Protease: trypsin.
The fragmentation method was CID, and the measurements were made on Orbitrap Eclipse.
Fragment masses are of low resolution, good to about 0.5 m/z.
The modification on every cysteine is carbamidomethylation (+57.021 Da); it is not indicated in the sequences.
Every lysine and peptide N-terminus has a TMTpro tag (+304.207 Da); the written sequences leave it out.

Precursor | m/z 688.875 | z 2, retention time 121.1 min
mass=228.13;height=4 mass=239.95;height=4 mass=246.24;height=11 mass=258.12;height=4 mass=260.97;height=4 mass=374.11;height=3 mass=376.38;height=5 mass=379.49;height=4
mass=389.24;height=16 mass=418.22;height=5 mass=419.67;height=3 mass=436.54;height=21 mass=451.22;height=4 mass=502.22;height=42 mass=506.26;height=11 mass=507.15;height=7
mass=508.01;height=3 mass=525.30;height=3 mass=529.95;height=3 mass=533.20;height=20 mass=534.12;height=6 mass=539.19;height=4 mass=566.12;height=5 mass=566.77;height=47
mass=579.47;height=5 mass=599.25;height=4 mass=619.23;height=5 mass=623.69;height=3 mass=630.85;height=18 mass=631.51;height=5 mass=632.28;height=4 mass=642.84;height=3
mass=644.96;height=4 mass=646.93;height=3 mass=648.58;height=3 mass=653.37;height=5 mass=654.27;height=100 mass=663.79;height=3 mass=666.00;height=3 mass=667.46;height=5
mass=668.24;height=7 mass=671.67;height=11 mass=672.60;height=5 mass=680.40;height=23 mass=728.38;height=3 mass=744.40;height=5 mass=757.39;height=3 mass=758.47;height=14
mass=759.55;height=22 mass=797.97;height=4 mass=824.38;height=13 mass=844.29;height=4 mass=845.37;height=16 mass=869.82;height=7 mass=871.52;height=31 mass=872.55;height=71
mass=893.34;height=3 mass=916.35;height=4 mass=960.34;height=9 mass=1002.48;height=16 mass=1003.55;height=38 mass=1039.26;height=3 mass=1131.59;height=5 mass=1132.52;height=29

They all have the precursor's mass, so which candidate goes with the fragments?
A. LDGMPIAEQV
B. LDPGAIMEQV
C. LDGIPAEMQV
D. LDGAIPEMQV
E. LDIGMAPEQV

(B)

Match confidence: 99%
Identified fragments: b6 871.52, b2 533.20, b7 1002.48, b5 758.47, y4 506.26, y2 246.24, b2 M+1 534.12, b8 1131.59, b1 418.22, y5 619.23, y2-H2O 228.13